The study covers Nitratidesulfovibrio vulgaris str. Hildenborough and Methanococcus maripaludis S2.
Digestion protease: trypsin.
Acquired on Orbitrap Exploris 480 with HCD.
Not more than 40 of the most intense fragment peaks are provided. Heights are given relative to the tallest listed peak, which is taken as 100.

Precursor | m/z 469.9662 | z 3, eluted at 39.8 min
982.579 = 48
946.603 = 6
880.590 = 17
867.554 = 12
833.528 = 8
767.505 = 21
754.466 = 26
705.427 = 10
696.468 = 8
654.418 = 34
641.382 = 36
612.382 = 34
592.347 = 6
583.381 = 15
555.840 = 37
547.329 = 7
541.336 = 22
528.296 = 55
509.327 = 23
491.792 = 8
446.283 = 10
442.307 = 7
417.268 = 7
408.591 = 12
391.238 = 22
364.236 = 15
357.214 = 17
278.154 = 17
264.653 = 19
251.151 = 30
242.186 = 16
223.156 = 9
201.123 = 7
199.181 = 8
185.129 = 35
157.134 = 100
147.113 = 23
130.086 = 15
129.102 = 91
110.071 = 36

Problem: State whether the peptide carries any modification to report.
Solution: No, none to report.

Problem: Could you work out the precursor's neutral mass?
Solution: 1406.877 Da, which is the difference m/z − 1.00728 multiplied by 3.

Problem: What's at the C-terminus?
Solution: Lysine [K].

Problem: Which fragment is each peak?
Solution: 147.113 y1 +K | 278.154 y2 +M | 391.238 y3 +L | 528.296 y4 +H | 264.653 y4++ | 641.382 y5 +I | 754.466 y6 +L | 867.554 y7 +I | 982.579 y8 +D | 491.792 y8++ | 555.840 y9++ +K | 612.382 y10++ +L | 408.591 y10+++ | 446.283 y11+++ +I | 185.129 b2 +AI | 541.336 b5 +LKD | 654.418 b6 +I | 767.505 b7 +L | 880.590 b8 +I | 509.327 b9++ +H | 129.102 y1-H2O | 130.086 y1-NH3 | 547.329 y9-NH3++ | 157.134 a2 | 223.156 int(IH-CO) | 242.186 int(LK) | 251.151 int(IH) | 357.214 int(LKD) | 364.236 int(LIH) | 110.071 imm(H)

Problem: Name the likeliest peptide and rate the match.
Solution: AILKDILIHLMK (almost certain, 99%)